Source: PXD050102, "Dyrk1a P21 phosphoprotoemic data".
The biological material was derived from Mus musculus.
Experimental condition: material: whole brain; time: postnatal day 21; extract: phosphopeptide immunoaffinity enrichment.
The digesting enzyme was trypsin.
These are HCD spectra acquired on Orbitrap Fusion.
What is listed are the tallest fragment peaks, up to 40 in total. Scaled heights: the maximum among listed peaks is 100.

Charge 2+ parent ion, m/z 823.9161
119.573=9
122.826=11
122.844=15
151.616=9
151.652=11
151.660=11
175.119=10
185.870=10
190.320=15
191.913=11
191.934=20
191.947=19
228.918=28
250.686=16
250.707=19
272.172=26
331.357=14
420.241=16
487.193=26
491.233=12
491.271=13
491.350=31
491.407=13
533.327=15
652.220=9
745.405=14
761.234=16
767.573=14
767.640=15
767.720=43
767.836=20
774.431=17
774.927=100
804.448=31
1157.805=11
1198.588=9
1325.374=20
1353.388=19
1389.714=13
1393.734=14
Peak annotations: y1 (175.119); y2 (272.172); b1 (420.241); b2 (533.327); b4 (745.405); precursor-H3PO4++ (774.927); y8-H3PO4 (804.448)
Peptide matches:
  (+304.21)-DLPDGHVAVS(+79.97)PR	90%
Elemental formula: C62[13C]7H113N18[15N]2O24P
Precursor mass error: +1.6 ppm
Intensity explained: 29%
Bonds covered: 5 of 11
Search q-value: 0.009
Protein: Isoform 10 of Calmodulin-regulated spectrin-associated protein 3 (Camsap3, Q80VC9-10)
Observed mass: 1645.818 Da